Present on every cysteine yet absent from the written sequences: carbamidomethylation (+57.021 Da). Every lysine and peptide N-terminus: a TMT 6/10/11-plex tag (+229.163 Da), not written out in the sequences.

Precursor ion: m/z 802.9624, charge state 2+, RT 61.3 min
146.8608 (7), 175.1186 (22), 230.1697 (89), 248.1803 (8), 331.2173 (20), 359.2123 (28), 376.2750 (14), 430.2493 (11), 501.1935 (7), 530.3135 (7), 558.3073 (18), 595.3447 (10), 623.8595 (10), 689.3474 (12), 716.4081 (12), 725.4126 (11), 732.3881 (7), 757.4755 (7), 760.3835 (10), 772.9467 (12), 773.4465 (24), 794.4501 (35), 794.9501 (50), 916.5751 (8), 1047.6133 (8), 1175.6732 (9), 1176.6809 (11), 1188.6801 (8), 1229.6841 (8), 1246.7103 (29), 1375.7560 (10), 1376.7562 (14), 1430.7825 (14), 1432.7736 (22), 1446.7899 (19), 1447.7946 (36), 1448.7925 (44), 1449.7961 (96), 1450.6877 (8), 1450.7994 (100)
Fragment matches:
- 175.12: y1
- 916.58: y6
- 1047.61: y7
- 1175.67: y8
- 1246.71: y9
- 623.86: y9 2+
- 359.21: b1
- 430.25: b2
- 558.31: b3
- 689.35: b4
- 760.38: b5
- 1188.68: b7
- 757.48: y4-NH3
- 1229.68: y9-NH3
- 331.22: a1
- 530.31: a3
- 732.39: a5
- 794.45: p-NH3 2+
- 230.17: tag ion
- 794.95: p-NH3 2+ iso1
- 1176.68: y8 iso1
Assignment: EAQMAAKLER (0.99)
Modified residues: only the fixed ones; Formula: C63[13C]8H123N17[15N]2O20S; Calculated mass: 1603.9122 Da; Error: -1.2 ppm; Intensity explained: 46%; Order not fixed by the main ion series: A6-K7, L8-E9

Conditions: Species in the dataset: Homo sapiens and Bos taurus. The sample: strain: MM.1S; material: cells. Enzymatic digestion was performed using trypsin. Instrument and fragmentation method: Orbitrap Fusion Lumos, HCD.